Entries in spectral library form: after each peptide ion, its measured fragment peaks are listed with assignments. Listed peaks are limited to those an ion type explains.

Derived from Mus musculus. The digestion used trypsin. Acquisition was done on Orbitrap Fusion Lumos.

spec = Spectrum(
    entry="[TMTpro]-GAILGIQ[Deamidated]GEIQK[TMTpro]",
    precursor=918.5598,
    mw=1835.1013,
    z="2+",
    MZ=[305.214, 362.235, 433.273, 451.320, 518.362, 546.358, 562.350, 579.379, 659.441, 692.463, 716.462, 801.549, 821.503, 829.547, 878.526, 1007.571, 1120.649, 1144.655, 1177.679],
    relInt=[42, 39, 100, 86, 25, 88, 13, 33, 49, 20, 64, 14, 12, 43, 17, 62, 13, 21, 24],
    label=["intact tag", "b1", "b2", "y1", "a3", "b3", "y2-NH3", "y2", "b4", "y3", "b5", "a6", "y4", "b6", "y5", "y6", "y7", "b9", "y8"]
)
Posterior probability: 99%

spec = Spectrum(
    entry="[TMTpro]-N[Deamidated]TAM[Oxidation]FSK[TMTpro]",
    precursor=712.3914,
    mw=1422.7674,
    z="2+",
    MZ=[305.214, 420.240, 451.319, 521.288, 538.351, 592.325, 675.362, 685.420, 739.363, 822.428, 839.491, 909.463, 940.539, 1004.539],
    relInt=[28, 100, 29, 12, 30, 14, 10, 18, 6, 9, 10, 5, 51, 11],
    label=["intact tag", "b1", "y1", "b2", "y2", "b3", "b4-CH4SO", "y3", "b4", "b5-CH4SO", "y5-CH4SO", "b6-CH4SO", "y6-CH4SO", "y6"]
)
Posterior probability: 99%

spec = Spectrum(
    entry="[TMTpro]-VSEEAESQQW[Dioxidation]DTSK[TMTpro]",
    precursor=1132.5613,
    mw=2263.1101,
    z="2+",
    MZ=[305.213, 376.286, 404.281, 451.318, 491.313, 538.350, 620.356, 639.398, 749.397, 754.424, 820.435, 949.476, 955.471, 972.491, 1036.504, 1100.546, 1123.547, 1147.548, 1292.619, 1315.644],
    relInt=[49, 56, 100, 72, 23, 34, 37, 74, 59, 21, 35, 45, 18, 21, 19, 18, 11, 15, 12, 14],
    label=["intact tag", "a1", "b1", "y1", "b2", "y2", "b3", "y3", "b4", "y4", "b5", "b6", "y5-NH3", "y5", "b7", "y6", "prec-H2O++", "b8-NH3", "b9", "y8"]
)
Posterior probability: 90%

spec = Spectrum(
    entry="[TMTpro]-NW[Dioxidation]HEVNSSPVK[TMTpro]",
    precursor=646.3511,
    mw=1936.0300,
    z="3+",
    MZ=[110.071, 169.133, 197.128, 305.214, 324.224, 419.257, 451.320, 550.389, 609.332, 636.800, 637.326, 734.474, 746.391, 774.386, 821.505, 875.433, 885.418, 903.428, 935.547, 974.503, 1002.497, 1034.615, 1088.544, 1098.530, 1116.541, 1185.562, 1203.573],
    relInt=[15, 6, 2, 4, 8, 5, 45, 13, 5, 5, 27, 17, 60, 54, 10, 32, 3, 100, 11, 12, 27, 5, 4, 3, 24, 9, 7],
    label=["immonium H", "int(PV-CO)", "int(PV)", "intact tag", "y3++", "b1", "y1", "y2", "a2", "b8-H2O++", "b2", "y4", "a3", "b3", "y5", "a4", "b4-H2O", "b4", "y6", "a5", "b5", "y7", "a6", "b6-H2O", "b6", "b7-H2O", "b7"]
)
Posterior probability: 90%

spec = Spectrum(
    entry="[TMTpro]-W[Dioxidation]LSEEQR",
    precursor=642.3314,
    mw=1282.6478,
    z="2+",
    MZ=[112.087, 158.092, 175.119, 285.167, 286.151, 303.177, 305.214, 432.220, 523.283, 608.373, 636.367, 648.294, 705.389, 723.399, 761.377, 824.445, 834.436, 852.440, 953.488, 981.482],
    relInt=[5, 11, 51, 6, 19, 100, 20, 29, 28, 6, 23, 12, 7, 21, 17, 7, 5, 27, 8, 28],
    label=["immonium R-NH3", "y1-NH3", "y1", "y2-H2O", "y2-NH3", "y2", "intact tag", "y3", "b1", "a2", "b2", "y5", "b3-H2O", "b3", "y6", "a4", "b4-H2O", "b4", "a5", "b5"]
)
Posterior probability: 90%